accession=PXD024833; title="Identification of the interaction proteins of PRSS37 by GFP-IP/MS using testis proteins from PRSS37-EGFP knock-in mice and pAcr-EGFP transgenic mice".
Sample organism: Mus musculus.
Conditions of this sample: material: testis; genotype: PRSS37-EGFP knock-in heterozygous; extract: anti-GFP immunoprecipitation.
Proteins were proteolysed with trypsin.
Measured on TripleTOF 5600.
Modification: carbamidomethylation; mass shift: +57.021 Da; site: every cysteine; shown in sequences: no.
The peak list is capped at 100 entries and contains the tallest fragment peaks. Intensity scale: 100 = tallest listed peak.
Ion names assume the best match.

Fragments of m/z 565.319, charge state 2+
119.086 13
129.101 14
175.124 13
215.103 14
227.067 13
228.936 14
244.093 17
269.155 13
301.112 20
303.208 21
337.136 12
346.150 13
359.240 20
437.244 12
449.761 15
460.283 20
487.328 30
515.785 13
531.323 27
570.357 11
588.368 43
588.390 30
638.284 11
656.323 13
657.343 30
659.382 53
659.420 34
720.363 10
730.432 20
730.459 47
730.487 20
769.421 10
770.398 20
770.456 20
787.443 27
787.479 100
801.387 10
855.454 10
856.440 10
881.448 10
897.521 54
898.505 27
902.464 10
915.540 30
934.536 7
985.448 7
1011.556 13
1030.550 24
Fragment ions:
ion	m/z
y8	787.479
y9-18	897.521
y7	730.459
y6	659.420
y4	487.328
y9	915.540
y5	588.390
y9-17	898.505
y10	1030.550
y8-17	770.456
DQG internal	301.112
DQ internal	244.093
y9-17(2+)	449.761
b2	215.103
y1-18	129.101
y10(2+)	515.785
Best candidate: VDQGAATALRK 99%
Mods: none; Formula: C47H84N16O16; Calculated monoisotopic mass: 1128.6251 Da; Cleavages seen: 7 of 10; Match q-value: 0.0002; Observed mass: 1128.623 Da